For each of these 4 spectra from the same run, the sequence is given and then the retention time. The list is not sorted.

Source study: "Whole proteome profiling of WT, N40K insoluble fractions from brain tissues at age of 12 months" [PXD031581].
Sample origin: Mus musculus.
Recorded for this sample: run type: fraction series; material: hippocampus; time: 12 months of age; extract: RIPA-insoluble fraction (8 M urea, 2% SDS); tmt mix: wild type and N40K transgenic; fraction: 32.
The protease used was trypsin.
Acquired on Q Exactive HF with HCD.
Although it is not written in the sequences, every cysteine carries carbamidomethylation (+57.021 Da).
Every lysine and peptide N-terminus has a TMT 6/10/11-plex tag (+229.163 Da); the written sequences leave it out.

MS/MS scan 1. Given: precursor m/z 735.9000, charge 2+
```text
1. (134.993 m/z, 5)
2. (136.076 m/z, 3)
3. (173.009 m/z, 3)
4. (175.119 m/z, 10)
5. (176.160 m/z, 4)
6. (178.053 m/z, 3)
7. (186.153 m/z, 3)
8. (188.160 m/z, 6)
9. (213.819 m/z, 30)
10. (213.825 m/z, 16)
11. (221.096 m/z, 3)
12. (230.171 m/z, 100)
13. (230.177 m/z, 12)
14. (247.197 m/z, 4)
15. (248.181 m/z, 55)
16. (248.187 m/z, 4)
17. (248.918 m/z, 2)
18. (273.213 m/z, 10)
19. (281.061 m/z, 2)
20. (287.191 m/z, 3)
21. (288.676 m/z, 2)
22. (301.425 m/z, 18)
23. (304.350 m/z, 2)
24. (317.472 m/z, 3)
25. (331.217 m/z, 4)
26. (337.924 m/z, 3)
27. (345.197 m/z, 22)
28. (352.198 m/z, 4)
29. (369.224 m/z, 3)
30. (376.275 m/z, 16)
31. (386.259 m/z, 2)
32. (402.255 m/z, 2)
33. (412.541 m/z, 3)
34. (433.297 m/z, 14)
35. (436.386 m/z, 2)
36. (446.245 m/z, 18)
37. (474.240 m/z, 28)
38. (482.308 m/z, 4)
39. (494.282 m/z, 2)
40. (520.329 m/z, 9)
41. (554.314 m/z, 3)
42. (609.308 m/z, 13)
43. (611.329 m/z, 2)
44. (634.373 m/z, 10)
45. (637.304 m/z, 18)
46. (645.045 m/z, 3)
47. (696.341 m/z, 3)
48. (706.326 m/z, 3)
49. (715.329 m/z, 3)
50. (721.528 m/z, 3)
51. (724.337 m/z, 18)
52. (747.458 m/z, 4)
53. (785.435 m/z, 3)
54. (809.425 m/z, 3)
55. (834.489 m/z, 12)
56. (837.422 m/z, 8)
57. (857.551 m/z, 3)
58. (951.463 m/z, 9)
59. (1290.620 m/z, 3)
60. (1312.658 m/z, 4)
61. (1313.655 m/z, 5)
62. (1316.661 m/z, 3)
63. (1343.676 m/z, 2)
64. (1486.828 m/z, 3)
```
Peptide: DEYSLNSGK
Estimated probability: 0.99
Alternative assignments: none in contention
Marked peaks: 136.076 immonium Y | 230.171 cleaved tag | 345.197 b1 | 376.275 y1 | 433.297 y2 | 446.245 a2 | 474.240 b2 | 520.329 y3 | 609.308 a3 | 634.373 y4 | 637.304 b3 | 696.341 a4 | 706.326 b4-H2O | 724.337 b4 | 747.458 y5 | 809.425 a5 | 834.489 y6 | 837.422 b5 | 951.463 b6
Retention time: 32.4 min

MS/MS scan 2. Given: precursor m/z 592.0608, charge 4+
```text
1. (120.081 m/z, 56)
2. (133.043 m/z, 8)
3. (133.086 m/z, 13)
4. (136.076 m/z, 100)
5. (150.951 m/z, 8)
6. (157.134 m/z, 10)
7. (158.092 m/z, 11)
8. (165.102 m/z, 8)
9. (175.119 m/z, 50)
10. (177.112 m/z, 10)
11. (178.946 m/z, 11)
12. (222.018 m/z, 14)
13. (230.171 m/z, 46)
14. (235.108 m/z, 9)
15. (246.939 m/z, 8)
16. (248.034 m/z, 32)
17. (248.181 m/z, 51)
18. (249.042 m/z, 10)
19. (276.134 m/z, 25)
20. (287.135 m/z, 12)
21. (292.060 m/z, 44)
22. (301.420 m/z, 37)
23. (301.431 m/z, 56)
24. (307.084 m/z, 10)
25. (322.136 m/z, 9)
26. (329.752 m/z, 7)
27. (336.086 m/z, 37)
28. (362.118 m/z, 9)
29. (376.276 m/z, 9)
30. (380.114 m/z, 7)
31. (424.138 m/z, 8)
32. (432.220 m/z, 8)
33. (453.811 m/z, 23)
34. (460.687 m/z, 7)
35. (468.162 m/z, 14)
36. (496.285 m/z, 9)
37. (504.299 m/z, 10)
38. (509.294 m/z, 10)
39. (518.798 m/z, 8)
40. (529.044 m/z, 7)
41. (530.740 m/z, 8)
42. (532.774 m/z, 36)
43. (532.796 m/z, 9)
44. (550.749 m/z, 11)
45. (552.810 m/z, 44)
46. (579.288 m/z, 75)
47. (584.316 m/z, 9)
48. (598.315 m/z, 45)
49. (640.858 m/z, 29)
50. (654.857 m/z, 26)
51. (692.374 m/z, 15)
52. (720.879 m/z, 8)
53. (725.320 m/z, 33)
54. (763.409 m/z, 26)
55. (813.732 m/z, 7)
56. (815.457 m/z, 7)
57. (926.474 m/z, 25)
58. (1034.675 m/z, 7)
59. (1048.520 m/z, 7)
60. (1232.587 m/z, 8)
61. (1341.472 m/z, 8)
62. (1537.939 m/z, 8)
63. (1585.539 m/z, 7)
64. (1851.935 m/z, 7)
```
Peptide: SHNRPLTCIMYAIFQER
Estimated probability: 0.99
Alternative assignments: none in contention
Marked peaks: 120.081 immonium F | 133.043 immonium C(cam) | 136.076 immonium Y | 158.092 y1-NH3 | 175.119 y1 | 230.171 cleaved tag | 287.135 y2-NH3 | 432.220 y3 | 509.294 b7-H2O++ | 579.288 y4 | 598.315 b8++ | 654.857 b9++ | 692.374 y5 | 763.409 y6 | 926.474 y7
Retention time: 89.9 min

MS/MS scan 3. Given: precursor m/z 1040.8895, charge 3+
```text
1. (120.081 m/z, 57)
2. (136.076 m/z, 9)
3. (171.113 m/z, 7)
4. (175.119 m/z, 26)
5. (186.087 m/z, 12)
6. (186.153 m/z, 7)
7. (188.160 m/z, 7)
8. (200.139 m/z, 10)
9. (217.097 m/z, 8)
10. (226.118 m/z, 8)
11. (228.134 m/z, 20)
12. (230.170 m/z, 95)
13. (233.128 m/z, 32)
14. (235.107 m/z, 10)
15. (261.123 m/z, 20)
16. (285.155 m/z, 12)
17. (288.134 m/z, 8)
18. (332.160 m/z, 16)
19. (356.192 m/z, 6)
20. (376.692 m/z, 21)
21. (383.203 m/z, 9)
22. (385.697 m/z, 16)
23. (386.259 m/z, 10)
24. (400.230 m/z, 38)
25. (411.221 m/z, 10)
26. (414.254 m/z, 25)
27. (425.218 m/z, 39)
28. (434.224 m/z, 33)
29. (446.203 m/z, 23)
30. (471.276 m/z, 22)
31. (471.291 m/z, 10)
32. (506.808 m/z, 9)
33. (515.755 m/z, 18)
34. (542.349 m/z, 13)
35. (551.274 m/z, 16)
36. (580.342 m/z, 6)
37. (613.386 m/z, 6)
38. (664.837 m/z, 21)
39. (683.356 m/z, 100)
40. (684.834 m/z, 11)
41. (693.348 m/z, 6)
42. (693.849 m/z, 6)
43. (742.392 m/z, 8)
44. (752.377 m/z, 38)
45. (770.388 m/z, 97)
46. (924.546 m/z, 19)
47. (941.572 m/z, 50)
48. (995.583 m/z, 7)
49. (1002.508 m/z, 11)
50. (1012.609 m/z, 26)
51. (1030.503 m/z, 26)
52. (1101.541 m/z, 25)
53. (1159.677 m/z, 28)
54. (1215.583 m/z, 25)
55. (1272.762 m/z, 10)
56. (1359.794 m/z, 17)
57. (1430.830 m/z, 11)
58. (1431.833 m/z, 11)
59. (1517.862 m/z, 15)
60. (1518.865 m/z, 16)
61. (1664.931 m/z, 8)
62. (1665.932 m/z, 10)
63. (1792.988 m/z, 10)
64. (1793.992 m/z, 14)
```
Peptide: PSGPDSPYANLGAFSASLFAPSKPQR
Estimated probability: 0.99
Alternative assignments: none in contention
Marked peaks: 120.081 immonium F | 136.076 immonium Y | 171.113 int LG | 175.119 y1 | 186.087 int AN | 200.139 int NL-CO | 226.118 int PQ | 228.134 int NL | 230.170 cleaved tag | 233.128 int PY-CO | 235.107 int YA | 261.123 int PY | 285.155 int NLG | 332.160 int PYA | 356.192 int ANLG | 383.203 y3-NH3 | 386.259 a2 | 400.230 y3 | 414.254 b2 | 446.203 int PYAN | 471.276 b3 | 471.291 y6++ | 506.808 y7++ | 542.349 int PSK | 580.342 y8++ | 613.386 int APSK | 683.356 b5 | 742.392 a6 | 752.377 b6-H2O | 770.388 b6 | 924.546 y6-NH3 | 941.572 y6 | 995.583 y7-NH3 | 1002.508 a8 | 1012.609 y7 | 1030.503 b8 | 1101.541 b9 | 1159.677 y8 | 1215.583 b10 | 1272.762 y9 | 1359.794 y10 | 1430.830 y11 | 1431.833 y11 isotope | 1517.862 y12 | 1518.865 y12 isotope | 1664.931 y13 | 1665.932 y13 isotope | 1792.988 y15 | 1793.992 y15 isotope
Retention time: 91.9 min

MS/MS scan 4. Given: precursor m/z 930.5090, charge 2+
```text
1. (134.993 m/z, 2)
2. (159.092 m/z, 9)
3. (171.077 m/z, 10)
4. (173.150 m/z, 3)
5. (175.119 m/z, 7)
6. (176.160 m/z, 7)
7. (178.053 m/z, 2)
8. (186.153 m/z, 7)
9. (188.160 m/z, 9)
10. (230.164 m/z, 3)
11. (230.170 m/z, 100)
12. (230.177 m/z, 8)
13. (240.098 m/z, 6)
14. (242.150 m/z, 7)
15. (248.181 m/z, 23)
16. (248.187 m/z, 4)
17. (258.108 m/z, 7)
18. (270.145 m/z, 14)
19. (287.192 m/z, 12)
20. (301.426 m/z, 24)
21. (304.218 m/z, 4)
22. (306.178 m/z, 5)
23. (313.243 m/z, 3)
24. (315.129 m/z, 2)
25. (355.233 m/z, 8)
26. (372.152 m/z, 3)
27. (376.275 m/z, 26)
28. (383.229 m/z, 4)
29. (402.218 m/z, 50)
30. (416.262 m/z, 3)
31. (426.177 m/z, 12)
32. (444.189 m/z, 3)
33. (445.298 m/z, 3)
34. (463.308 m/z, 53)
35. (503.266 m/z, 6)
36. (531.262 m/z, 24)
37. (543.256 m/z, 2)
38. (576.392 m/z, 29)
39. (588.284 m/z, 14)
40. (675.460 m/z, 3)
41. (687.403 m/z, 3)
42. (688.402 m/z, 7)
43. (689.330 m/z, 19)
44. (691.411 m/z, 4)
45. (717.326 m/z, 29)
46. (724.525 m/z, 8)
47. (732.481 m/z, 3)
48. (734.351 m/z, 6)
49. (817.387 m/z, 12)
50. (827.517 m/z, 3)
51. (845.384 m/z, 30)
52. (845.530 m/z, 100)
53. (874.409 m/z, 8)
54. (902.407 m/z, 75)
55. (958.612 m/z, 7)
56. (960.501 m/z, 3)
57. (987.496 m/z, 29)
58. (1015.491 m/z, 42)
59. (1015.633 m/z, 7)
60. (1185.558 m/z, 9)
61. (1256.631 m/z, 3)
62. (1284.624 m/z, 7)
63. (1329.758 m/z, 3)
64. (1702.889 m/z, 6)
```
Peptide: GDEGEQGIP[Oxidation]GVISK
Estimated probability: 0.90
Alternative assignments: none in contention
Marked peaks: 171.077 int P[Oxidation]G | 230.170 cleaved tag | 240.098 int EQ-H2O | 258.108 int EQ | 270.145 int P[Oxidation]GV | 287.192 b1 | 315.129 int GEQ | 372.152 int GEQG | 376.275 y1 | 383.229 int IP[Oxidation]GV | 402.218 b2 | 445.298 y2-H2O | 463.308 y2 | 503.266 a3 | 531.262 b3 | 576.392 y3 | 588.284 b4 | 675.460 y4 | 689.330 a5 | 717.326 b5 | 732.481 y5 | 817.387 a6 | 827.517 y6-H2O | 845.384 b6 | 845.530 y6 | 874.409 a7 | 902.407 b7 | 958.612 y7 | 987.496 a8 | 1015.491 b8 | 1015.633 y8 | 1185.558 b10 | 1256.631 a11 | 1284.624 b11 | 1329.758 y11
Retention time: 46.3 min